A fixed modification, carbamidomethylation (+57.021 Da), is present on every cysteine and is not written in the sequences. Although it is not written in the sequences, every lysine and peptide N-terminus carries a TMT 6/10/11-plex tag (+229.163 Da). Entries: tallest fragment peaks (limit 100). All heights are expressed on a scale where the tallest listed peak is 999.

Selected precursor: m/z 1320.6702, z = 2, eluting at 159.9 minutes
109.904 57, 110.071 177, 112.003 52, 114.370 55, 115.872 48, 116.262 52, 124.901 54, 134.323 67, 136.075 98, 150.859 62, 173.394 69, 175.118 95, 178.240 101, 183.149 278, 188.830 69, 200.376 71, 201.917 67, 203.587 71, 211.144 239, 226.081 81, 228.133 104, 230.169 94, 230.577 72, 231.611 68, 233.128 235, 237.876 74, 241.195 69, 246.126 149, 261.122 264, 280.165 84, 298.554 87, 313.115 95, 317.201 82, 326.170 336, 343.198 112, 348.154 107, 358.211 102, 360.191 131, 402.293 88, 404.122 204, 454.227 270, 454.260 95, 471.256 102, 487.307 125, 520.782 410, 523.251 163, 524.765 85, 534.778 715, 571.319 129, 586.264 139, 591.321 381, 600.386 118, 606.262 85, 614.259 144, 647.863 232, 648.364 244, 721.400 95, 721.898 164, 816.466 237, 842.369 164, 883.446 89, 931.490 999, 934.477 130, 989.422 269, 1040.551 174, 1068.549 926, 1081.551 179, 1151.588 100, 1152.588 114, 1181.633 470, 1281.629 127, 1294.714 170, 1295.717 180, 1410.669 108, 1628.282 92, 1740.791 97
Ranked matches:
#1 SLGLTDDHIIFPIPIDQCIDE: 99%
Elemental formula: C115[13C]4H187N26[15N]O38S
Monoisotopic mass: 2639.3356 Da
Explained intensity: 46%
Backbone bonds with an ion: 10 of 20
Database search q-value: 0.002
Observed mass: 2639.326 Da
Order not shown by the fragments: L2-G3, T5-D6, P12-I13, P14-E21
Annotated peaks: 110.071 = immonium H, 230.169 = intact tag, 317.201 = b1, 326.170 = internal PID, 358.211 = internal IFP, 402.293 = a2, 404.122 = internal DQC, 454.227 = internal PIDQ, 487.307 = b3, 600.386 = b4, 614.259 = internal PIDQC, 647.863 = b10 2+, 648.364 = b10 2+ iso1, 721.400 = b11 2+, 721.898 = b11 2+ iso1, 816.466 = b6, 931.490 = b7, 989.422 = y8, 1040.551 = a8, 1068.549 = b8, 1181.633 = b9, 1294.714 = b10, 1295.717 = b10 iso1

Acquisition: Sampled organism(s): Felis catus. Recorded for this sample: material: kidney cortex. Peptides were generated by digestion with trypsin. What were the spectra measured on? Orbitrap Fusion Lumos.